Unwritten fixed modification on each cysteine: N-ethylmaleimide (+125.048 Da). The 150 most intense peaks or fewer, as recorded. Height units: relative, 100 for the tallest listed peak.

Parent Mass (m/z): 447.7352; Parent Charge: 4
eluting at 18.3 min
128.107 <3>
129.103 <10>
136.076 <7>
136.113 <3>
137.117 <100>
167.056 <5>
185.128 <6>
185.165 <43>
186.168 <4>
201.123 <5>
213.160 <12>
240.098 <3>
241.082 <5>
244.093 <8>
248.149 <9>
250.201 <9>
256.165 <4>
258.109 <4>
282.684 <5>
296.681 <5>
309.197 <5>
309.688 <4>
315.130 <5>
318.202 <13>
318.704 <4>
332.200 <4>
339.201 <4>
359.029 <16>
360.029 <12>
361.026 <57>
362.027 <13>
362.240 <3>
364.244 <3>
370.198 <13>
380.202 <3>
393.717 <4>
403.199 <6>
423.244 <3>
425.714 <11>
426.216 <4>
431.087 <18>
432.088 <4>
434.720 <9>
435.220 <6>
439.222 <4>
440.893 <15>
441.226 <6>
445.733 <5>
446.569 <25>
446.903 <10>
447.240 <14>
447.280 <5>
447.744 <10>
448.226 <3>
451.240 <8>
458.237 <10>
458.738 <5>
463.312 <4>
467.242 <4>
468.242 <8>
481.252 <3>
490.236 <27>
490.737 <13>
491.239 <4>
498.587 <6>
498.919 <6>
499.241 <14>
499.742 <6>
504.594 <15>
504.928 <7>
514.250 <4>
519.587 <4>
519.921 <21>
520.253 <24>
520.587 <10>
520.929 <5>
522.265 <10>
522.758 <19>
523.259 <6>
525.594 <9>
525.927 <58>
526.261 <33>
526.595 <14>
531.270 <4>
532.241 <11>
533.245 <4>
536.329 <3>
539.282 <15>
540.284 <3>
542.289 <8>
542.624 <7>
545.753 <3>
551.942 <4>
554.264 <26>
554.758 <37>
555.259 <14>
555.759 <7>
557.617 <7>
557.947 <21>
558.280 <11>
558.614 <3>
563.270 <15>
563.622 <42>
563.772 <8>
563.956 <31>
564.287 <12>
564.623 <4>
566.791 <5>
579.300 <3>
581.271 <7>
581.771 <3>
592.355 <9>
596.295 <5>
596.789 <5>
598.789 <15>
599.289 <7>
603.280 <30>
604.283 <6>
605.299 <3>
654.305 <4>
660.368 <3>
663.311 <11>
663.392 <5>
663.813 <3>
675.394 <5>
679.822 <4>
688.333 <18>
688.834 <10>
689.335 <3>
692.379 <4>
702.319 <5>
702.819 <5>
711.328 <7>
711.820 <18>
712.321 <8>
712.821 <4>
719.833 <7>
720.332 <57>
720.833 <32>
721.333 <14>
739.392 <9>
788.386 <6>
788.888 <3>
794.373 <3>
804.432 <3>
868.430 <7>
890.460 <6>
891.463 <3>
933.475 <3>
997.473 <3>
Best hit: VLK[+8.0142]NEAQEEK[+8.0142]AEM[+15.9949]AR[+10.0083]
Match probability: 99%
Lower-ranked matches: -
Molecular formula: C54[13C]18H124N14[15N]8O27S | Theoretical neutral mass: 1786.9094 Da | Backbone bonds with an ion: 14 of 14 | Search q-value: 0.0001 | From protein: T-complex protein 1 subunit beta (CCT2, Q9W392) | Organism: Drosophila melanogaster | Neutral mass: 1786.912 Da | Stretches of unproven order: none
Peak identities: 185.128 -> y1, 185.165 -> a2, 186.168 -> a2 13C, 213.160 -> b2, 244.093 -> NE internal, 250.201 -> LK[+8.0142] internal, 256.165 -> y2, 258.109 -> y4-NH3 2+, 296.681 -> b5 2+, 315.130 -> NEA internal, 332.200 -> b6 2+, 339.201 -> y3-CH4SO, 364.244 -> LK[+8.0142]N internal, 370.198 -> y6 2+, 380.202 -> K[+8.0142]NE internal, 403.199 -> y3, 425.714 -> y7-H2O 2+, 426.216 -> y7-H2O 2+ 13C, 434.720 -> y7 2+, 435.220 -> y7 2+ 13C, 451.240 -> K[+8.0142]NEA internal, 463.312 -> b4, 467.242 -> y8-CH4SO 2+, 468.242 -> y4-CH4SO, 490.236 -> y8-H2O 2+, 490.737 -> y8-H2O 2+ 13C, 491.239 -> y8-H2O 2+ 13C2, 499.241 -> y8 2+, 499.742 -> y8 2+ 13C, 523.259 -> QEEK[+8.0142] internal, 525.927 -> y13 3+, 526.261 -> y13 3+ 13C, 526.595 -> y13 3+ 13C2, 531.270 -> y9-CH4SO 2+, 532.241 -> y4, 533.245 -> y4 13C, 539.282 -> y5-CH4SO, 540.284 -> y5-CH4SO 13C, 554.264 -> y9-H2O 2+, 554.758 -> y9-NH3 2+, 555.259 -> y9-NH3 2+ 13C, 555.759 -> y9-NH3 2+ 13C2, 563.270 -> y9 2+, 563.622 -> y14 3+, 563.772 -> y9 2+ 13C, 563.956 -> y14 3+ 13C, 564.287 -> y14 3+ 13C2, 564.623 -> y14 3+ 13C3, 566.791 -> y10-CH4SO 2+, 592.355 -> b5, 598.789 -> y10 2+, 599.289 -> y10 2+ 13C, 603.280 -> y5, 604.283 -> y5 13C, 654.305 -> y11-H2O 2+, 663.311 -> y11 2+, 663.392 -> b6, 663.813 -> y11 2+ 13C, 675.394 -> y6-CH4SO, 688.333 -> y12-CH4SO 2+, 688.834 -> y12-CH4SO 2+ 13C, 689.335 -> y12-CH4SO 2+ 13C2, 711.328 -> y12-H2O 2+, 711.820 -> y12-NH3 2+, 712.321 -> y12-NH3 2+ 13C, 712.821 -> y12-NH3 2+ 13C2, 720.332 -> y12 2+, 720.833 -> y12 2+ 13C, 721.333 -> y12 2+ 13C2, 739.392 -> y6, 788.386 -> y13 2+, 788.888 -> y13 2+ 13C, 804.432 -> y7-CH4SO, 868.430 -> y7, 933.475 -> y8-CH4SO, 997.473 -> y8

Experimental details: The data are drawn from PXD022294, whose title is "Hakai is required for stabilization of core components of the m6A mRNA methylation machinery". Organism of origin: Drosophila melanogaster. Sample details: strain: S2R+; material: cells; silac mix: Hakai knockdown (heavy) vs lacZ control knockdown (light), forward. Protease used: trypsin. Tandem mass spectra were obtained on Q Exactive Plus by means of HCD fragmentation.